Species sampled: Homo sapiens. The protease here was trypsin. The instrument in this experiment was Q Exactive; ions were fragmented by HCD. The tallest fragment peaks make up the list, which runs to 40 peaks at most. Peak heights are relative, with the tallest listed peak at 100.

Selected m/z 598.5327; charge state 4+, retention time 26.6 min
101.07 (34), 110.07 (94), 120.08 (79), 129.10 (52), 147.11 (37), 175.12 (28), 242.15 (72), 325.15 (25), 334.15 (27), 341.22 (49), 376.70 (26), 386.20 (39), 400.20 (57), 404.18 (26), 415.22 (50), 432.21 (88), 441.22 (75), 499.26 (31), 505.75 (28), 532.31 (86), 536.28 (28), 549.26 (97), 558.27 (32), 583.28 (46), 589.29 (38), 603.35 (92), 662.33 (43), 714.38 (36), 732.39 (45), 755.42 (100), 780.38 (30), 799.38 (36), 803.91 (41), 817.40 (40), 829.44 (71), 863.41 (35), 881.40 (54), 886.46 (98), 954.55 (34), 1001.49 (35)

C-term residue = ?
Lysine, written K.

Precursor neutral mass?
M = (m/z − 1.00728) × 4 = 2390.102 Da.

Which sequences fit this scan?
HFHGTSLTFSM(ox)QDGPEAGQTVK
Match probability: 99%

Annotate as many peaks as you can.
147.11 y1, 532.31 y5, 603.35 y6, 732.39 y7, 829.44 y8, 415.22 y8 2+, 886.46 y9, 1001.49 y10, 334.15 b6 2+, 780.38 b7, 441.22 b8 2+, 558.27 b10 2+, 129.10 y1-H2O, 714.38 y7-H2O, 404.18 b3-H2O, 325.15 b6-H2O 2+, 863.41 b8-H2O, 432.21 b8-H2O 2+, 505.75 b9-H2O 2+, 549.26 b10-H2O 2+, 101.07 imm. Q, 110.07 imm. H, 120.08 imm. F